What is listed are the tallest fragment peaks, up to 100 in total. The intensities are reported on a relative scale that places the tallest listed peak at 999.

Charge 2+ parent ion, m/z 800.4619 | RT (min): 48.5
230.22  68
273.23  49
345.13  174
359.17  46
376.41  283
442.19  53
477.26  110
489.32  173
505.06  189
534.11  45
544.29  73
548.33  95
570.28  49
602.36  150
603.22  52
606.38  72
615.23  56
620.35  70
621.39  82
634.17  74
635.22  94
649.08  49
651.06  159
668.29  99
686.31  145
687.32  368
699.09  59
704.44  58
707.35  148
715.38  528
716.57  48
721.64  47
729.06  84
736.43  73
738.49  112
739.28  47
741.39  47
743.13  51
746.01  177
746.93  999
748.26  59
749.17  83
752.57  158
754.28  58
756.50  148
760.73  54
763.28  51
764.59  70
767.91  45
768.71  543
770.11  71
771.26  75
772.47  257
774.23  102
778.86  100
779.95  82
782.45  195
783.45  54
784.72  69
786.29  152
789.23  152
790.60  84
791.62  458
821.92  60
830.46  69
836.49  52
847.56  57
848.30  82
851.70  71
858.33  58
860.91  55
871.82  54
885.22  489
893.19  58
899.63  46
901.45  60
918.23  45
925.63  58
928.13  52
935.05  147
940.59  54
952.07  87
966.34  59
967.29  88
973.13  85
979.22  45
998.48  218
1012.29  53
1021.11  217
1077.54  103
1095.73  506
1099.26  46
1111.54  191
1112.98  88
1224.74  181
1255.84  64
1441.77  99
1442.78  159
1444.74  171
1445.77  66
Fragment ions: b1 = 345.13, y1-NH3 = 359.17, y1 = 376.41, a2 = 477.26, y2 = 489.32, b2 = 505.06, y8 2+ = 548.33, y3 or b3 = 602.36, y4 = 715.38, y4 isotope = 716.57, prec-H2O 2+ = 791.62, y5 = 830.46, b6 = 885.22, y6 = 901.45, b7 or y7 = 998.48, y8 = 1095.73, b8 = 1111.54, b9 = 1224.74, y9 = 1255.84
Candidate sequences:
- [+229.1629]-DC[+57.0215]PPADLIIK[+229.1629] | 99%
Modified residues: a TMT 6/10/11-plex tag on the N-terminus, carbamidomethylation on C2 and a TMT 6/10/11-plex tag on K10; Calculated mass: 1598.9108 Da; Mass error: -0.9 ppm; Share of listed intensity explained: 32%; Cleavages seen: 7 of 9; Taxon: Mus musculus

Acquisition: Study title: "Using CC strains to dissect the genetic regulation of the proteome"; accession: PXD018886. The origin of the sample is Mus musculus. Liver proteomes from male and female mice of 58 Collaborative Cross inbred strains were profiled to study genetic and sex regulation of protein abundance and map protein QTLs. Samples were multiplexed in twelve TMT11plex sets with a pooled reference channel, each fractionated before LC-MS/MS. Sample conditions: material: liver; strain: Collaborative Cross inbred strains (mixed); mixed: 10 Collaborative Cross mice of both sexes plus pooled reference channel. Digestion was done with trypsin. Acquisition details: instrument Orbitrap Fusion Lumos, fragmentation CID. Fragments were measured at unit resolution, so match them within 0.5 m/z.